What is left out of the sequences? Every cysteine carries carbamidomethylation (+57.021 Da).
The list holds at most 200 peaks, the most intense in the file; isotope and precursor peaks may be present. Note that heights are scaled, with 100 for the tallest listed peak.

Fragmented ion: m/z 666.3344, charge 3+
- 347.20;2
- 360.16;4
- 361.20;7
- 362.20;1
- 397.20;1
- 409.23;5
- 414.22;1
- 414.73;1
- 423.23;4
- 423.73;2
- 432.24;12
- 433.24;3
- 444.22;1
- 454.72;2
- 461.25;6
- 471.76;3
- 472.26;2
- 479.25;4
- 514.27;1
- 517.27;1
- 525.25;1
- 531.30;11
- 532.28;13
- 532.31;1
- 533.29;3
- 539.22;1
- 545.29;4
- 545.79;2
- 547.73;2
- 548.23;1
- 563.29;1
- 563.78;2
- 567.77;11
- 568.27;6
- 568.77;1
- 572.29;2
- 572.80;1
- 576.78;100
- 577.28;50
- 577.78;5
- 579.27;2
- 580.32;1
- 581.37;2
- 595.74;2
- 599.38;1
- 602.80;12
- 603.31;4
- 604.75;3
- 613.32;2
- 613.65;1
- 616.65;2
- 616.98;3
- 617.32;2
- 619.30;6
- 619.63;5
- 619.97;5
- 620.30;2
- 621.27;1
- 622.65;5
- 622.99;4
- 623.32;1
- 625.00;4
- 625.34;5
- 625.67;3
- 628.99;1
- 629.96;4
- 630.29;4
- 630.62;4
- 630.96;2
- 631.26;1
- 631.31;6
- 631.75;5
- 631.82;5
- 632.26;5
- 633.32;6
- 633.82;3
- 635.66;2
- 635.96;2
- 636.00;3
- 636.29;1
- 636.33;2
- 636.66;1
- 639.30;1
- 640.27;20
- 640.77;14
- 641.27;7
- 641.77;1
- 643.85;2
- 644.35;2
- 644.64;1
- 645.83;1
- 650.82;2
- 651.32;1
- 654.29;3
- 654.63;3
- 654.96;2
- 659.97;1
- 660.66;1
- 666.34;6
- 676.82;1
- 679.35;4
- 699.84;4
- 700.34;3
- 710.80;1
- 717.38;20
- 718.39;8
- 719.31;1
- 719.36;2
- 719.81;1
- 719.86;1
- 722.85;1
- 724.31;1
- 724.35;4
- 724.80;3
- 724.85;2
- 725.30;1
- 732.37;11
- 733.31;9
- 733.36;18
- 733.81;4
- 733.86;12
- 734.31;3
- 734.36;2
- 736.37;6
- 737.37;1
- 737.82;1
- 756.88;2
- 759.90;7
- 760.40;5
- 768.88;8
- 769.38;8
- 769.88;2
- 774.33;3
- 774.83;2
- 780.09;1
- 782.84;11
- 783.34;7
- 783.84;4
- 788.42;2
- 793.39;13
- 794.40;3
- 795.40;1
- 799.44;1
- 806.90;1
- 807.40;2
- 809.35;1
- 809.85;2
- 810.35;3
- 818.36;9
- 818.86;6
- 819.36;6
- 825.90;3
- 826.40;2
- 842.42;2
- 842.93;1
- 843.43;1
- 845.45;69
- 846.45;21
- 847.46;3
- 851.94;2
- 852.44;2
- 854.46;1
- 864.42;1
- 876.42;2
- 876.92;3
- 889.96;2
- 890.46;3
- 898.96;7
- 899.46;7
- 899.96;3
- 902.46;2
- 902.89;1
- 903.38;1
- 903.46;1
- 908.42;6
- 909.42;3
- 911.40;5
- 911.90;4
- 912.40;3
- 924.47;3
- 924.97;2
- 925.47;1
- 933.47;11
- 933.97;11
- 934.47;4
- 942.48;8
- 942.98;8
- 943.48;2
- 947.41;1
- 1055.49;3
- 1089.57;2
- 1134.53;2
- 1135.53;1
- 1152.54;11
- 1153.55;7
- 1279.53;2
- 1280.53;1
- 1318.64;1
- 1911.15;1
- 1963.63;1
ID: LREEGFIPFDGGFANTAR (confidence 99%)
Elemental formula: C90H133N25O27 | Precursor mass error: +0.5 ppm | Share of listed intensity explained: 52% | Bonds covered: 11 of 17 | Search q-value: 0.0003 | Order not shown by the fragments: L1-F6, A17-R18
Fragment ions: 347.20 y3, 360.16 int(PFD), 397.20 y8 2+, 414.22 b7-H2O 2+, 414.73 b7-H2O 2+ isotope, 423.23 b7 2+, 423.73 b7 2+ isotope, 444.22 y4-NH3, 454.72 y9 2+, 461.25 y4, 471.76 b8 2+, 472.26 b8 2+ isotope, 514.27 y5-H2O, 532.28 y5, 533.29 y5 isotope, 545.29 b9 2+, 545.79 b9 2+ isotope, 567.77 y11-H2O 2+, 568.27 y11-H2O 2+ isotope, 568.77 y11-H2O 2+ 2nd isotope, 576.78 y11 2+, 577.28 y11 2+ isotope, 577.78 y11 2+ 2nd isotope, 602.80 b10 2+, 603.31 b10 2+ isotope, 621.27 int(PFDGGF), 631.31 b11 2+, 631.82 b11 2+ isotope, 633.32 y12 2+, 633.82 y12 2+ isotope, 650.82 b12-H2O 2+, 651.32 b12-H2O 2+ isotope, 660.66 prec-NH3 3+, 666.34 prec 3+, 679.35 y6, 724.35 b13-H2O 2+, 724.85 b13-H2O 2+ isotope, 732.37 b6, 733.36 b13 2+, 733.86 b13 2+ isotope, 734.36 b13 2+ 2nd isotope, 736.37 y7, 737.37 y7 isotope, 768.88 b14 2+, 769.38 b14 2+ isotope, 769.88 b14 2+ 2nd isotope, 793.39 y8, 794.40 y8 isotope, 795.40 y8 2nd isotope, 825.90 b15 2+, 826.40 b15 2+ isotope, 845.45 b7, 846.45 b7 isotope, 847.46 b7 2nd isotope, 876.42 b16 2+, 876.92 b16 2+ isotope, 908.42 y9, 909.42 y9 isotope, 1055.49 y10, 1089.57 b9, 1134.53 y11-H2O, 1135.53 y11-H2O isotope, 1152.54 y11, 1153.55 y11 isotope, 1318.64 b12

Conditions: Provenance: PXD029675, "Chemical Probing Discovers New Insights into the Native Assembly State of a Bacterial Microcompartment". Taxon: Salmonella enterica subsp. enterica serovar Typhimurium str. LT2. Conditions of this sample: strain: LT2; treatment: DSSO cross-linker. The proteins had been digested by trypsin. The fragmentation method was CID, and the measurements were made on Orbitrap Fusion Lumos.